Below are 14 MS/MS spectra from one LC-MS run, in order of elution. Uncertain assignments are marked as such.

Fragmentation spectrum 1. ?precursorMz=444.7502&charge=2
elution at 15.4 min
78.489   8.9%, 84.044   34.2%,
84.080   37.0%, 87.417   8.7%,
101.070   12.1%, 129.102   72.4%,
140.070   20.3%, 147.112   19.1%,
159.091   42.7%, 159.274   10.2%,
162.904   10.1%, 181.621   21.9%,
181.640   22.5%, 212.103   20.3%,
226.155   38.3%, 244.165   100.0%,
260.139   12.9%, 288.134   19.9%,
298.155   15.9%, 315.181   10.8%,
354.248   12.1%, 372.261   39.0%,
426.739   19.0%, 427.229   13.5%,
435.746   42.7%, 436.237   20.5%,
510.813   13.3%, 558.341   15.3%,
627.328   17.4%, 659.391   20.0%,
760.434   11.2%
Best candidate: QTTWKPK (confidence 99%)
Matched intensity: 78%
Fragment annotation: [(244.165, "y2"), (129.102, "y1-18"), (435.746, "p-18^2"), (159.091, "Imm-W"), (372.261, "y3"), (226.155, "y2-18"), (84.080, "Imm-K-17"), (84.044, "Imm-Q-17"), (436.237, "p-17^2"), (212.103, "b2-18"), (659.391, "y5"), (288.134, "internal TW"), (147.112, "y1"), (627.328, "b5-18"), (558.341, "y4"), (260.139, "internal TW-28"), (354.248, "y3-18"), (101.070, "a1"), (760.434, "y6"), (315.181, "internal WK")]

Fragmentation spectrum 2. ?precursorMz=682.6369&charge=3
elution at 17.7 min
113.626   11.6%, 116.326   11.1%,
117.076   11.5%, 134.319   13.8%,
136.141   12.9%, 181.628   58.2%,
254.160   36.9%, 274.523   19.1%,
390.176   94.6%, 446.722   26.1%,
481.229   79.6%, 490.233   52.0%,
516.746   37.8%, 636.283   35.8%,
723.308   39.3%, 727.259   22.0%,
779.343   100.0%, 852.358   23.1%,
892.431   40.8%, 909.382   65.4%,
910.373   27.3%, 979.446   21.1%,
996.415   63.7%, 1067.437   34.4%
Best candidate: RPHSDADLSASGESGTDESK (confidence 90%)
Matched intensity: 80%
Fragment annotation: [(779.343, "b7"), (390.176, "b7^2"), (481.229, "b9-18^2"), (909.382, "y9"), (996.415, "y10"), (490.233, "b9^2"), (892.431, "b8"), (723.308, "y7"), (516.746, "b10-18^2"), (254.160, "b2"), (636.283, "y6"), (1067.437, "y11"), (446.722, "b8^2"), (852.358, "y8"), (979.446, "b9")]

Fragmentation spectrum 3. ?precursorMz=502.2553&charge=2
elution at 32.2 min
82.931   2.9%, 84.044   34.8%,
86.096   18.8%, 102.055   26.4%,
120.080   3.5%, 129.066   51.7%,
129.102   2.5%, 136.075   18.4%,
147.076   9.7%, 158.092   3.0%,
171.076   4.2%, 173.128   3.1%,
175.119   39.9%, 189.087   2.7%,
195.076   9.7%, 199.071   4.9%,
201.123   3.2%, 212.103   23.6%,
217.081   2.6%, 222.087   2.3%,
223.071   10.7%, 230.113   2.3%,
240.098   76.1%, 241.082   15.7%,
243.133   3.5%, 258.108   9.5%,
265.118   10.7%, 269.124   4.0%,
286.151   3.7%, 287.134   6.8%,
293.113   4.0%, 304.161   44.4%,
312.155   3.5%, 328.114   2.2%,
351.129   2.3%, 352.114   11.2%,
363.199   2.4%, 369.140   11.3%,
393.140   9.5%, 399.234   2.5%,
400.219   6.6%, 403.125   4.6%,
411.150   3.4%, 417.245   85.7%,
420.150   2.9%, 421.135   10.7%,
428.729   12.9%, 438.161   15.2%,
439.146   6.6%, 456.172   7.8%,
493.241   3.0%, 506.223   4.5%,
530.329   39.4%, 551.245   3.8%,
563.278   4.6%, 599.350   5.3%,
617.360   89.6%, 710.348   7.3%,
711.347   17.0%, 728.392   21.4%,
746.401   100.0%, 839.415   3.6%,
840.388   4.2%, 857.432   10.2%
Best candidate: EQESLLER (confidence 99%)
Matched intensity: 71%
Fragment annotation: [(746.401, "y6"), (617.360, "y5"), (417.245, "y3"), (240.098, "b2-18"), (304.161, "y2"), (175.119, "y1"), (530.329, "y4"), (84.044, "Imm-E-18"), (102.055, "a1"), (728.392, "y6-18"), (86.096, "Imm-L/I"), (241.082, "b2-17"), (428.729, "y7-18^2"), (369.140, "b3-18"), (857.432, "y7-17"), (258.108, "b2"), (456.172, "b4-18"), (287.134, "y2-17"), (400.219, "y3-17"), (599.350, "y5-18"), (199.071, "internal ES-18"), (286.151, "y2-18"), (243.133, "internal LE"), (201.123, "internal SL"), (173.128, "internal SL-28"), (158.092, "y1-17"), (189.087, "internal ES-28"), (217.081, "internal ES"), (399.234, "y3-18"), (230.113, "a2")]

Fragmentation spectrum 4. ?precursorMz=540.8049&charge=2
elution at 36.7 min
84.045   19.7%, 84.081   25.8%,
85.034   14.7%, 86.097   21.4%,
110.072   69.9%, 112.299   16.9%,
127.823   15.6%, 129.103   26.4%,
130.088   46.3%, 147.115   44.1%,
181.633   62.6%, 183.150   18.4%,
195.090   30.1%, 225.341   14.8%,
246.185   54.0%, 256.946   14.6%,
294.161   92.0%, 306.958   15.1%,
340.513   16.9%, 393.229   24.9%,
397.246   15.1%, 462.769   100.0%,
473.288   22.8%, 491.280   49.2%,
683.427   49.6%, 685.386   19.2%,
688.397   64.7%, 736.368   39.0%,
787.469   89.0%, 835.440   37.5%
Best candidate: VGHVIDDVVK (confidence 99%)
Matched intensity: 72%
Fragment annotation: [(462.769, "y8^2"), (294.161, "b3"), (787.469, "y7"), (110.072, "Imm-H"), (688.397, "y6"), (246.185, "y2"), (491.280, "y9^2"), (130.088, "y1-17"), (147.115, "y1"), (736.368, "b7"), (835.440, "b8"), (195.090, "internal GH"), (129.103, "a2"), (84.081, "Imm-K-17"), (393.229, "b4"), (86.097, "Imm-L/I")]

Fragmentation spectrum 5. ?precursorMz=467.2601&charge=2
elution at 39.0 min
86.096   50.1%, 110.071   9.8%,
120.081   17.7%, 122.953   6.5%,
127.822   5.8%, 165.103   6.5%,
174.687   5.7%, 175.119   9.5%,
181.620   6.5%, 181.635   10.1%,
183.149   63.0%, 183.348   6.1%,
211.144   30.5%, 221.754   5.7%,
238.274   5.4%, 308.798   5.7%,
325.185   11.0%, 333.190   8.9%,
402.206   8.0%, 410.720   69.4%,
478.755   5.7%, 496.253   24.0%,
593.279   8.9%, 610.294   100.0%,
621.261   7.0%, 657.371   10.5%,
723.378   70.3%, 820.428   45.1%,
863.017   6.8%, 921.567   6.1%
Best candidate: IPLNYASR (confidence 99%)
Matched intensity: 78%
Fragment annotation: [(610.294, "y5"), (723.378, "y6"), (410.720, "y7^2"), (183.149, "a2"), (86.096, "Imm-L/I"), (820.428, "y7"), (211.144, "b2"), (496.253, "y4"), (325.185, "internal PLN"), (175.119, "y1"), (333.190, "y3"), (402.206, "y7-17^2")]

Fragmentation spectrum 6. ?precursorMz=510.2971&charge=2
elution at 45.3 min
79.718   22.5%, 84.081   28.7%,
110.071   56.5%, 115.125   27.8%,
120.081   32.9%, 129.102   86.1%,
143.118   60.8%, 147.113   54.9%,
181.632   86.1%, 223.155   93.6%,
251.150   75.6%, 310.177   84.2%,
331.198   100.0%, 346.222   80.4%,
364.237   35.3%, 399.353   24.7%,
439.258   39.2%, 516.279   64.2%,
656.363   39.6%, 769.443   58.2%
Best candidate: HILPLDPSK (confidence 95%)
Matched intensity: 65%
Fragment annotation: [(331.198, "y3"), (223.155, "a2"), (129.102, "y1-18"), (346.222, "b3-18"), (251.150, "b2"), (769.443, "y7"), (110.071, "Imm-H"), (147.113, "y1"), (656.363, "y6"), (439.258, "internal LPLD"), (364.237, "b3"), (84.081, "Imm-K-17")]

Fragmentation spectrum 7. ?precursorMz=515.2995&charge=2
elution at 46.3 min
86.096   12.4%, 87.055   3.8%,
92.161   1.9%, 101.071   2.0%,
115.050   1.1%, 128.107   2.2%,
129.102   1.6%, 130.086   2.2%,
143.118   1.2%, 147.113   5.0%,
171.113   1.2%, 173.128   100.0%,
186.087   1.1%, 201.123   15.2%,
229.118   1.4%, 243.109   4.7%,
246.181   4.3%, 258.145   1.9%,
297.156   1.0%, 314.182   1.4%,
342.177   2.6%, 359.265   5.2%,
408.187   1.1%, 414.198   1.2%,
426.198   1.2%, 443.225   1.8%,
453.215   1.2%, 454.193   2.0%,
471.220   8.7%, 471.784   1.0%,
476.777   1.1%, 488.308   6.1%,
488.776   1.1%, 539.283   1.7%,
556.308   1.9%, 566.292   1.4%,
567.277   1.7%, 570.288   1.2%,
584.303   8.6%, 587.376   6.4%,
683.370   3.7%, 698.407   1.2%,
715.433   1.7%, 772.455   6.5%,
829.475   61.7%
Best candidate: SLGGQVEIVK (confidence 99%)
Matched intensity: 86%
Fragment annotation: [(173.128, "a2"), (829.475, "y8"), (201.123, "b2"), (86.096, "Imm-L/I"), (772.455, "y7"), (587.376, "y5"), (488.308, "y4"), (359.265, "y3"), (147.113, "y1"), (243.109, "internal GGQ"), (246.181, "y2"), (87.055, "internal GG-28"), (342.177, "internal GGQV"), (130.086, "y1-17"), (101.071, "Imm-Q"), (258.145, "b3"), (443.225, "b5"), (715.433, "y6"), (129.102, "y1-18"), (229.118, "internal VE"), (698.407, "y6-17"), (143.118, "internal LG-28"), (426.198, "b5-17"), (414.198, "internal GQVE"), (171.113, "internal LG"), (115.050, "internal GG"), (186.087, "internal GQ"), (471.784, "y9^2"), (297.156, "b4-18")]

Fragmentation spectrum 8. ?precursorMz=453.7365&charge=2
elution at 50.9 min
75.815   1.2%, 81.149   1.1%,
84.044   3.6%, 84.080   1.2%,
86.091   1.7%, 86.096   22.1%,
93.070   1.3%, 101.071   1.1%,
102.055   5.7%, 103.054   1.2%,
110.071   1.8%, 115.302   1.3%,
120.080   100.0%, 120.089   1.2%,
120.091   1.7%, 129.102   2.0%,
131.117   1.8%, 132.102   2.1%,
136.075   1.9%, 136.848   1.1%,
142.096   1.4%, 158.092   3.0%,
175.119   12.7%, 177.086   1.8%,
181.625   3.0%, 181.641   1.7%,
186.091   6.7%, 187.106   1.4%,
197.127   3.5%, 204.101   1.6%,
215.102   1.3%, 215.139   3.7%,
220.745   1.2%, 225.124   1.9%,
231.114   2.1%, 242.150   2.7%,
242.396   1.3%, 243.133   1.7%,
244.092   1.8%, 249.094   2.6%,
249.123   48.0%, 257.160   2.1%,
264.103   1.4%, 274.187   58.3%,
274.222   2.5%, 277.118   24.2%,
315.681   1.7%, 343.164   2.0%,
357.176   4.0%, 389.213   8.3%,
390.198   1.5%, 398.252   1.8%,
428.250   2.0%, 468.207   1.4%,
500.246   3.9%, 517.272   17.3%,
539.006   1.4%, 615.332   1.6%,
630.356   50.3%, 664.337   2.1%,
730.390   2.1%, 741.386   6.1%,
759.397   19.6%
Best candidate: FELQDVR (confidence 99%)
Matched intensity: 86%
Fragment annotation: [(120.080, "Imm-F"), (274.187, "y2"), (630.356, "y5"), (249.123, "a2"), (277.118, "b2"), (86.096, "Imm-L/I"), (759.397, "y6"), (517.272, "y4"), (175.119, "y1"), (389.213, "y3"), (741.386, "y6-18"), (102.055, "Imm-E"), (357.176, "internal LQD"), (500.246, "b4-18"), (215.139, "internal EL-28"), (84.044, "Imm-E-18"), (158.092, "y1-17"), (242.150, "internal LQ"), (257.160, "y2-17"), (225.124, "internal EL-18"), (244.092, "internal QD"), (243.133, "internal EL"), (315.681, "y5^2"), (390.198, "b3"), (187.106, "internal DV-28"), (215.102, "internal DV"), (101.071, "Imm-Q")]

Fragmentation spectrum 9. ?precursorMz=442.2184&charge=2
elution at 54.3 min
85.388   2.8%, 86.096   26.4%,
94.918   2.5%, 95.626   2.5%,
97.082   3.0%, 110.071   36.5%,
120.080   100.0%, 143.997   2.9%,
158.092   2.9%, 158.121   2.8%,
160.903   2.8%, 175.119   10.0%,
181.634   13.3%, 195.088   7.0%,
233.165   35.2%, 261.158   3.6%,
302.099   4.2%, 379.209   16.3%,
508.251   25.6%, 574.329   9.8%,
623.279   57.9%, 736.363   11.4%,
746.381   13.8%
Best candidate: FLDEGFR (confidence 50%); or FIDEGFR (confidence 50%)
Fragment annotation, taking the likeliest candidate: [(120.080, "Imm-F"), (623.279, "y5"), (233.165, "a2"), (86.096, "Imm-L/I"), (508.251, "y4"), (379.209, "y3"), (736.363, "y6"), (175.119, "y1"), (302.099, "internal DEG"), (261.158, "b2"), (158.092, "y1-17")]

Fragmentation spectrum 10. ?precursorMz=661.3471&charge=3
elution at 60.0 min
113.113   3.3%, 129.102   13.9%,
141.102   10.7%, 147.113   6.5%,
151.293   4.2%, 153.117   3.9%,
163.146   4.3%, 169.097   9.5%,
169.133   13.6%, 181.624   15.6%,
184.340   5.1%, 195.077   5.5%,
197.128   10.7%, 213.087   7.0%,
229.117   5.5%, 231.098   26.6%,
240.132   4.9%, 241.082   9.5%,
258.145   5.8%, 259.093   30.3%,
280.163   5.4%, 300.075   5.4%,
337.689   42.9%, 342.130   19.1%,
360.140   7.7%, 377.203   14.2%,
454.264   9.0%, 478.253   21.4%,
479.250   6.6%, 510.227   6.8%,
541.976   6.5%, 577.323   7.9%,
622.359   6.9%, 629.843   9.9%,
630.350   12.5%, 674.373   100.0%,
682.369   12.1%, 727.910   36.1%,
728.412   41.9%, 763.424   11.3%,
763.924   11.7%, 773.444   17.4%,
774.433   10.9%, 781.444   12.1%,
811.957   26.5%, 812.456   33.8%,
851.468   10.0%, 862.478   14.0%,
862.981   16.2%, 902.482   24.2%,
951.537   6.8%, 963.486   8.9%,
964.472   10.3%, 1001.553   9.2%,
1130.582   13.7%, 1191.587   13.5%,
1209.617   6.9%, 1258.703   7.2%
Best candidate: EETPAPVKEVEVPVTTEK (confidence 99%)
Matched intensity: 85%
Fragment annotation: [(674.373, "y6"), (337.689, "y6^2"), (728.412, "y13^2 iso1"), (727.910, "y13^2"), (812.456, "y15^2 iso1"), (259.093, "b2"), (231.098, "a2"), (811.957, "y15^2"), (902.482, "y8"), (478.253, "y4"), (342.130, "b3-18"), (773.444, "y7"), (862.981, "y16^2 iso1"), (377.203, "y3"), (862.478, "y16^2"), (129.102, "y1-18"), (1130.582, "y10"), (169.133, "internal PV-28"), (1191.587, "b11-18"), (630.350, "y11^2 iso1"), (763.924, "y14^2 iso1"), (763.424, "y14^2"), (197.128, "internal PV"), (141.102, "internal PA-28"), (964.472, "b9-17"), (629.843, "y11^2"), (169.097, "internal PA"), (241.082, "b2-18"), (1001.553, "y9"), (454.264, "internal PVKE"), (963.486, "b9-18"), (577.323, "y5"), (360.140, "b3"), (1258.703, "y11"), (622.359, "internal PAPVKE"), (1209.617, "b11"), (510.227, "b5-18"), (147.113, "y1"), (258.145, "y2-18"), (229.117, "internal EV"), (280.163, "y5-18^2")]

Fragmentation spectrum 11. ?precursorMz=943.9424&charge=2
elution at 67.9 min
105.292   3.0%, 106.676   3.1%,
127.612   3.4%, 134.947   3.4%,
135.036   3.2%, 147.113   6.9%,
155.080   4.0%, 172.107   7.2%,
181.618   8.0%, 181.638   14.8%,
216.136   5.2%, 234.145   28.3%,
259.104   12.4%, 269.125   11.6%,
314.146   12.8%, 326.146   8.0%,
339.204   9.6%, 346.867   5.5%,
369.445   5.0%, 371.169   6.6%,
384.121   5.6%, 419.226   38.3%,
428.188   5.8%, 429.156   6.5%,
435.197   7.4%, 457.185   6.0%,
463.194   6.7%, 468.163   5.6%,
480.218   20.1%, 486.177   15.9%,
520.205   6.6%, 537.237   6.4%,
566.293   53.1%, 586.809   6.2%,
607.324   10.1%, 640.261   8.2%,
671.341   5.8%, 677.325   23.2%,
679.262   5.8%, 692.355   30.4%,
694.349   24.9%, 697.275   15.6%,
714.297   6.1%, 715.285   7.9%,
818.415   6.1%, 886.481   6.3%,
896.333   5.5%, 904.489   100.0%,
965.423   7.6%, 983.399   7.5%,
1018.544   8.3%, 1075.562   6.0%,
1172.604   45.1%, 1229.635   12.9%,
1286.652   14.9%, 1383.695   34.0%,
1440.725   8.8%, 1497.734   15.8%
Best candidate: SGGGMGGPGGPGNPLQFGQSK (confidence 99%)
Matched intensity: 78%
Fragment annotation: [(904.489, "y8"), (566.293, "y5"), (1172.604, "y11"), (419.226, "y4"), (1383.695, "y14"), (692.355, "y14^2"), (234.145, "y2"), (694.349, "y6"), (677.325, "y6-17"), (480.218, "internal PGGPGN"), (486.177, "b7-18"), (1497.734, "y16"), (697.275, "b10-18"), (1286.652, "y13"), (1229.635, "y12"), (259.104, "b4"), (269.125, "internal PGN"), (607.324, "internal PGNPLQ"), (339.204, "internal PLQ"), (1440.725, "y15"), (1018.544, "y9"), (326.146, "internal GPGN"), (715.285, "b10"), (983.399, "b13"), (147.113, "y1"), (429.156, "b6-18"), (886.481, "y8-18"), (586.809, "y11^2"), (1075.562, "y10"), (216.136, "y2-18"), (155.080, "internal GP")]

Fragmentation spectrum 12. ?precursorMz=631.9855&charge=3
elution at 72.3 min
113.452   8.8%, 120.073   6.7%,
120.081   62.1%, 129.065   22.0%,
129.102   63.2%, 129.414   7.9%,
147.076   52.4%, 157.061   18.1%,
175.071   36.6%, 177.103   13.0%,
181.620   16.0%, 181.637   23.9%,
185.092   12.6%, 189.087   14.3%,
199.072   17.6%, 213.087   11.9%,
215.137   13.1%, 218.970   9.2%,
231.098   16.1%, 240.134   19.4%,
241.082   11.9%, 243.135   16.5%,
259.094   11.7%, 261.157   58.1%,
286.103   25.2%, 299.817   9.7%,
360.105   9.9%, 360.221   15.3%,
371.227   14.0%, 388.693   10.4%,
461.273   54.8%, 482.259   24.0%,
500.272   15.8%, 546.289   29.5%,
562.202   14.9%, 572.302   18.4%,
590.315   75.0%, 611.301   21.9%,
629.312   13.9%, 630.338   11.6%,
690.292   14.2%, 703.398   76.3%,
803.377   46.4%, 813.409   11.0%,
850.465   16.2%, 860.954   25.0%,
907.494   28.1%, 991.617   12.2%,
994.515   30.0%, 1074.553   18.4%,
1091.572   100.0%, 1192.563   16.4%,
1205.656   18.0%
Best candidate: SSEEEKLPSGFLETVNK (confidence 99%)
Matched intensity: 74%
Fragment annotation: [(1091.572, "y10"), (703.398, "y6"), (590.315, "y5"), (129.102, "y1-18"), (120.081, "Imm-F"), (261.157, "y2"), (461.273, "y4"), (147.076, "a2"), (803.377, "b7"), (175.071, "b2"), (994.515, "y9"), (546.289, "y10^2"), (907.494, "y8"), (286.103, "b3-18"), (572.302, "y5-18"), (1074.553, "y10-17"), (157.061, "b2-18"), (243.135, "internal LE"), (850.465, "y7"), (231.098, "internal ET"), (500.272, "internal EEKL"), (360.221, "y3"), (562.202, "b5"), (690.292, "b6"), (371.227, "internal EKL"), (215.137, "internal LE-28"), (185.092, "internal PS"), (241.082, "internal EE-18"), (213.087, "internal ET-18"), (259.094, "internal EE")]

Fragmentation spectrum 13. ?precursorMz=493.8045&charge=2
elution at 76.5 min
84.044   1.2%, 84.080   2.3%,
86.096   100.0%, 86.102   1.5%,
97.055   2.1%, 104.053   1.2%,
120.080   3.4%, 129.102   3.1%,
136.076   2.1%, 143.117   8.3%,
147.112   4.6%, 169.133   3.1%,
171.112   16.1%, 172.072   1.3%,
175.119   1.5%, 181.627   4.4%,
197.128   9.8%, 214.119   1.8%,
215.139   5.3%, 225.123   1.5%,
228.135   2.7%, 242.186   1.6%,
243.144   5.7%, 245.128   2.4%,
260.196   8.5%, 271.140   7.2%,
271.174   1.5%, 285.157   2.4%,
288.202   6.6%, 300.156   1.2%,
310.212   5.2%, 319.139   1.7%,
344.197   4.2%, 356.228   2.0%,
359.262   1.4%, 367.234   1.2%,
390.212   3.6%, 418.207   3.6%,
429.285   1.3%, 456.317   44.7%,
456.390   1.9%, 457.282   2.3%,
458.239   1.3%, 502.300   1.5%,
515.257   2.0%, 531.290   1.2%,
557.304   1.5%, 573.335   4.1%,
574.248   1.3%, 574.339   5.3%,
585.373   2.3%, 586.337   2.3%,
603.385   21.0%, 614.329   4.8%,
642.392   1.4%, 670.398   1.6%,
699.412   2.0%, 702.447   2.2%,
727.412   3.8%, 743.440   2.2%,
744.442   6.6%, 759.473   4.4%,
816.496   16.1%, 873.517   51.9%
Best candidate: IGGGVFPVIK (confidence 99%)
Matched intensity: 79%
Fragment annotation: [(86.096, "Imm-L/I"), (873.517, "y9"), (456.317, "y4"), (603.385, "y5"), (816.496, "y8"), (171.112, "b2"), (197.128, "internal PV"), (260.196, "y2"), (143.117, "a2"), (271.140, "internal GGGV"), (310.212, "internal PVI"), (147.112, "y1"), (759.473, "y7"), (344.197, "internal VFP"), (727.412, "b8"), (120.080, "Imm-F"), (169.133, "internal PV-28"), (129.102, "y1-18"), (228.135, "b3"), (285.157, "b4"), (245.128, "internal FP"), (84.080, "Imm-K-17"), (457.282, "internal FPVI"), (702.447, "y6"), (699.412, "a8"), (214.119, "internal GGV"), (242.186, "y2-18"), (359.262, "y3"), (172.072, "internal GGG"), (531.290, "b6")]

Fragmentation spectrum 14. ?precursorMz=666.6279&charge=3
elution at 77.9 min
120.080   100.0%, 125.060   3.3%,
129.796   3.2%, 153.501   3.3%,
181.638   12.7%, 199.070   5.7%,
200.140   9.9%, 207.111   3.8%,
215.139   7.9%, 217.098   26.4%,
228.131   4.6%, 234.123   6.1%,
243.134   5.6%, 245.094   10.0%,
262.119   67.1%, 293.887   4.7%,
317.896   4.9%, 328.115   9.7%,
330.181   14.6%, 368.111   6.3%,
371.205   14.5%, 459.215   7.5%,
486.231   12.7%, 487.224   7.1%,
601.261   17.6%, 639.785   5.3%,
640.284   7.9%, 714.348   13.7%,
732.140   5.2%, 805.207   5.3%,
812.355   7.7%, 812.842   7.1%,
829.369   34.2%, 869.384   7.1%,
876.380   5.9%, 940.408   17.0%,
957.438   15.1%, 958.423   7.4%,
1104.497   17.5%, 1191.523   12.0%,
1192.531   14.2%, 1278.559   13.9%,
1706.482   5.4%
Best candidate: FNIEDTSSFQDLDDHSK (confidence 99%)
Matched intensity: 71%
Fragment annotation: [(120.080, "Imm-F"), (262.119, "b2"), (829.369, "y7"), (601.261, "y5"), (1104.497, "y9"), (940.408, "y8-17"), (957.438, "y8"), (371.205, "y3"), (1192.531, "y10 iso1"), (1278.559, "y11"), (714.348, "y6"), (486.231, "y4"), (1191.523, "y10"), (245.094, "b2-17"), (640.284, "y11^2 iso1"), (215.139, "internal IE-28"), (487.224, "b4-17"), (234.123, "a2"), (876.380, "b8-18"), (243.134, "internal IE"), (639.785, "y11^2")]

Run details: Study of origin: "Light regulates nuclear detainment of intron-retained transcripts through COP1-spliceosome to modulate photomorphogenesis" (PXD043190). This sample is of Arabidopsis thaliana origin. Recorded for this sample: genotype: DCS2 overexpression (YFP tag); treatment: immunoprecipitation bait DCS2 (YFP tag). The peptides result from digestion with trypsin. Acquisition details: instrument Orbitrap Fusion, fragmentation HCD.